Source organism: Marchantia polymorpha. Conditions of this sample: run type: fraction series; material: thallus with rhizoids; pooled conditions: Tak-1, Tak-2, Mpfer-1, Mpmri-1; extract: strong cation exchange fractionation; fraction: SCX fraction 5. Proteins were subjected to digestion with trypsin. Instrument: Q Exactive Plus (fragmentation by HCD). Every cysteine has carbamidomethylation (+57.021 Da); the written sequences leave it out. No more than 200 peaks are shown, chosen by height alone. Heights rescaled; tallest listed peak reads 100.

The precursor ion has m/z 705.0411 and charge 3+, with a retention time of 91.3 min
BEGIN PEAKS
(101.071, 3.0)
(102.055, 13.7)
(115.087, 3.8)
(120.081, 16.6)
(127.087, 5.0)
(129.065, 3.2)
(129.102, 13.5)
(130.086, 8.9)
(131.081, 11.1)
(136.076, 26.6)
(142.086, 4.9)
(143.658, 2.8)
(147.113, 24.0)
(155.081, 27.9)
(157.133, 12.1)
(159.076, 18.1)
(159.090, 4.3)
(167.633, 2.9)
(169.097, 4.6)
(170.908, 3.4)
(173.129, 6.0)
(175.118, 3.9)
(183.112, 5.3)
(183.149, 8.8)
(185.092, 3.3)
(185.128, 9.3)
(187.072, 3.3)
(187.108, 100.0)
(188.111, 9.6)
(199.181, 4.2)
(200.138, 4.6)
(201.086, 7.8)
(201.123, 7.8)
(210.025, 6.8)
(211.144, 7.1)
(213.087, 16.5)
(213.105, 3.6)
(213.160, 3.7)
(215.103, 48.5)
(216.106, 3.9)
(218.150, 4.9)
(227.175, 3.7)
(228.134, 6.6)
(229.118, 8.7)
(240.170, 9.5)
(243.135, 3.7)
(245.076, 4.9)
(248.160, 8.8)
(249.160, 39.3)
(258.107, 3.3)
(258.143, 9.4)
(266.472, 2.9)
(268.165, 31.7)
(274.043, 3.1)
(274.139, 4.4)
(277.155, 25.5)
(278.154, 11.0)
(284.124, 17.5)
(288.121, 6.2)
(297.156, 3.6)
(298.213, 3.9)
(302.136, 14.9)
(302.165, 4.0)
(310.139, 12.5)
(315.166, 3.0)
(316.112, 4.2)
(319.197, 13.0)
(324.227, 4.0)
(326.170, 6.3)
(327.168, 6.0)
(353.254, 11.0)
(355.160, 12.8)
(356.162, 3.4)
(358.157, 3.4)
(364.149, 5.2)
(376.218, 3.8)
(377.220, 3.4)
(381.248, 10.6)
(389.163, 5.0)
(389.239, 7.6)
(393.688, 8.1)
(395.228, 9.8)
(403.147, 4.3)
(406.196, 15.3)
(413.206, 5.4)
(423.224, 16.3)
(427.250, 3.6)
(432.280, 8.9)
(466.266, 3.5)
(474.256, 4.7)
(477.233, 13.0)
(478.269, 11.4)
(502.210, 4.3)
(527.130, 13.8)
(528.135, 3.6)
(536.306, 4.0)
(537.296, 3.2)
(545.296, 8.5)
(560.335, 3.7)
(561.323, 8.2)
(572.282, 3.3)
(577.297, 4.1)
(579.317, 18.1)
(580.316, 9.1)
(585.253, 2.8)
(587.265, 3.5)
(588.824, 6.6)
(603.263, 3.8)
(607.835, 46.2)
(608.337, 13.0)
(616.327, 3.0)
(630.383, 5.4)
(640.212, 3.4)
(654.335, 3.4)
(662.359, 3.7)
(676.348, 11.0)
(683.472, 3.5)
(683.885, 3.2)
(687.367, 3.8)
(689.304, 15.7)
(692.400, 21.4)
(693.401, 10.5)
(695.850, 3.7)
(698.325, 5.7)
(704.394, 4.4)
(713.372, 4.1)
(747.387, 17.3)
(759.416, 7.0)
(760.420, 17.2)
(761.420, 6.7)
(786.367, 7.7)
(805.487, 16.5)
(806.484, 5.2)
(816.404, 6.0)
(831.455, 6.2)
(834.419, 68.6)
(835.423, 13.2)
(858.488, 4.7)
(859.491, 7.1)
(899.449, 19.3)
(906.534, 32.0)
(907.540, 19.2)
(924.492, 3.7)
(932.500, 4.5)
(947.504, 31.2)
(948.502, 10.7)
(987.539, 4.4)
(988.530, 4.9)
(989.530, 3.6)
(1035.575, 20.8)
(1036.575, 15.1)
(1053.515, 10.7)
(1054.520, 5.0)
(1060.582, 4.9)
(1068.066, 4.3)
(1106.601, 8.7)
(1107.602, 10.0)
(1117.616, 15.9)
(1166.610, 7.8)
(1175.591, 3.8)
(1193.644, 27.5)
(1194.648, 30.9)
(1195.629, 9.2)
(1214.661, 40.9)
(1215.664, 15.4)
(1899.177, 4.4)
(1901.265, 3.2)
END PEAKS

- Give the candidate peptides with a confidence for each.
  LYEAPDPLPGLISADELATK (99%)

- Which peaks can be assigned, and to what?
  102.055 → Imm-E
129.102 → y1-H2O
130.086 → y1-NH3
136.076 → Imm-Y
147.113 → y1
248.160 → y2
249.160 → a2
268.165 → internal LPG
277.155 → b2
284.124 → internal APD
310.139 → internal PDP
316.112 → internal ADE
319.197 → y3
326.170 → internal DPL
358.157 → internal DEL
364.149 → internal YEA
381.248 → internal LPGL
403.147 → internal SADE
406.196 → b3
423.224 → internal PDPL
432.280 → y4
474.256 → y9^2
477.233 → b4
561.323 → y5
577.297 → internal PDPLPG
607.835 → y12^2
608.337 → y12^2 M+1
676.348 → y6
747.387 → y7
786.367 → b7
816.404 → y8-H2O
834.419 → y8
835.423 → y8 M+1
899.449 → b8
947.504 → y9
948.502 → y9 M+1
1053.515 → b10
1054.520 → b10 M+1
1060.582 → y10
1117.616 → y11
1166.610 → b11
1214.661 → y12
1215.664 → y12 M+1
Likely also present: DVSAETLLTTVMK, 2+, precursor 704.37. Ions: b2 215.103, y2 278.154, b3 302.136, y3 377.220, y4 478.269, b5 502.210, y5 579.317, b6 603.263, y6 692.400, y7 805.487, y8 906.534, y9 1035.575, y11 1193.644